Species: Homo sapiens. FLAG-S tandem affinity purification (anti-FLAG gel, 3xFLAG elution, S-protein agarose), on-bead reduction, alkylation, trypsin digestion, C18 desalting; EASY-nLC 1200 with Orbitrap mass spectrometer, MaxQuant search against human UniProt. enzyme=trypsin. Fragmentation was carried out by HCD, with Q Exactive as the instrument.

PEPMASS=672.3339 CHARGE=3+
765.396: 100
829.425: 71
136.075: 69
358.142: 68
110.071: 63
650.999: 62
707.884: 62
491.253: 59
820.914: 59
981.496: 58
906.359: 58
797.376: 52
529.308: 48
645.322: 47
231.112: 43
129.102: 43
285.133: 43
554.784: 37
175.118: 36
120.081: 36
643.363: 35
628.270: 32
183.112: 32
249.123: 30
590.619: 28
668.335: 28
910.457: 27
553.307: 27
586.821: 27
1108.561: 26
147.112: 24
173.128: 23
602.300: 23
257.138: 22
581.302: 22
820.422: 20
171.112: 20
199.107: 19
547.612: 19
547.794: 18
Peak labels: 175.118 [y1 +R], 529.308 [y8^2], 586.821 [y9^2 +D], 643.363 [y10^2 +L], 707.884 [y11^2 +E], 765.396 [y12^2 +D], 829.425 [y13^2 +Q], 602.300 [y14^3 +M[+15.9949]], 358.142 [b3 +[-17.0265]-QVM[+15.9949]], 820.422 [y13-H2O^2], 820.914 [y13-NH3^2], 183.112 [a2], 650.999 [precursor-CH4SO^3]
Shortlist: {"[-17.0265]-QVM[+15.9949]QDELDRKEEQVLR": "90%"}
Chemical formula: C83H139N25O31S
Calculated monoisotopic mass: 2013.9790 Da
Error: +0.5 ppm
Intensity explained: 40%
Bond coverage: 8 of 15
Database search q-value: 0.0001
Taxon: Homo sapiens
Order not shown by the fragments: Q1-V2, R9-L15